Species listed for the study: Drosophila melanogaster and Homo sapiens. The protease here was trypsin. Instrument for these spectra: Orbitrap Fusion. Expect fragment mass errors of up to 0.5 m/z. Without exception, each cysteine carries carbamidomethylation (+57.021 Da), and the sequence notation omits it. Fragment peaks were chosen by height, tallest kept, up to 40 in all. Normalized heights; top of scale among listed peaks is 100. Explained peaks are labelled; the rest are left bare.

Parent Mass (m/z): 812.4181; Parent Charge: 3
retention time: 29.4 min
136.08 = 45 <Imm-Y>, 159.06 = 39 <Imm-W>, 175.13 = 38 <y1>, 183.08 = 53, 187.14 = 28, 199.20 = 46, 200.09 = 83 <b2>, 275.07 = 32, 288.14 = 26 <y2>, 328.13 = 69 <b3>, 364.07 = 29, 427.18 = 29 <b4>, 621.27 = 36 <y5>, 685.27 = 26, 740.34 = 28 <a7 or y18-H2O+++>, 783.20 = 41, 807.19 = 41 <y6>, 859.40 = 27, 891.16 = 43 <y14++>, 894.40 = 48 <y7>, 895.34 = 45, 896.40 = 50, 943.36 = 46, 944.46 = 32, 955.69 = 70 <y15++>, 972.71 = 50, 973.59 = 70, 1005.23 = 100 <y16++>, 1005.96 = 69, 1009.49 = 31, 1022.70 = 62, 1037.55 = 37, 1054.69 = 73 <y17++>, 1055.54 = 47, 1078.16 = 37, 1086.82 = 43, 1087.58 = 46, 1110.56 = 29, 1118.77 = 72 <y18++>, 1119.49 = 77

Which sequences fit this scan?
AQQVVELRPYDIESWSVM(ox)IR, near certain, 99%

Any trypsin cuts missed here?
Missed sites: 0.

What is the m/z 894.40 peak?
The ion y7 accounts for m/z 894.40: the last 7 residues (SWSVMIR), charge 1+.

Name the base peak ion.
Peak at m/z 1005.23, assigned y16++: the last 16 residues (VELRPYDIESWSVMIR), charge 2+.

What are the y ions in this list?
y1, y2, y5, y6, y7, y14, y15, y16, y17 and y18.